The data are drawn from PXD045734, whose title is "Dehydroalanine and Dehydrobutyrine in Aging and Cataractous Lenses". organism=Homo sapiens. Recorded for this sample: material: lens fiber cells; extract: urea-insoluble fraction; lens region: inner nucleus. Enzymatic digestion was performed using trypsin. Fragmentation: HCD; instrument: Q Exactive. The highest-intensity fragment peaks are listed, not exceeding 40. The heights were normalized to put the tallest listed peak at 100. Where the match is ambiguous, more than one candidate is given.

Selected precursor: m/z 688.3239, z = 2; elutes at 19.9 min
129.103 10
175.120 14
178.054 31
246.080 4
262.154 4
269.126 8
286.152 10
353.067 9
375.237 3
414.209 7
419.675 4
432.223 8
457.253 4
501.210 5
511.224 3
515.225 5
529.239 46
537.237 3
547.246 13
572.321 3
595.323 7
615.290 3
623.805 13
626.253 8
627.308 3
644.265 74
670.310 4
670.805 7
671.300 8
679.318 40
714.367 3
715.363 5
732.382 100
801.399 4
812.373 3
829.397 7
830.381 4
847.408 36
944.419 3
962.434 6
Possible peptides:
#1 ERQDDHGYISR (almost certain, 99%)
Formula: C56H86N20O21 | Theoretical neutral mass: 1374.6276 Da | Error: +4.1 ppm | Matched intensity: 79% | Bond coverage: 10 of 10 | From protein: Alpha-crystallin A chain (CRYAA, P02489) | Organism: Homo sapiens | Order not shown by the fragments: none
Fragment matches: y1 at 175.120, y2 at 262.154, y3 at 375.237, y5 at 595.323, y6 at 732.382, y7 at 847.408, y8 at 962.434, y10^2 at 623.805, b2 at 286.152, b3 at 414.209, b4 at 529.239, b5 at 644.265, b7^2 at 419.675, b8^2 at 501.210, y6-18 at 714.367, y6-17 at 715.363, y7-18 at 829.397, y7-17 at 830.381, y8-18 at 944.419, y9-17^2 at 537.237, y10-17^2 at 615.290, b2-17 at 269.126, b4-18 at 511.224, b5-18 at 626.253, parent-18^2 at 679.318, int. RQDD at 515.225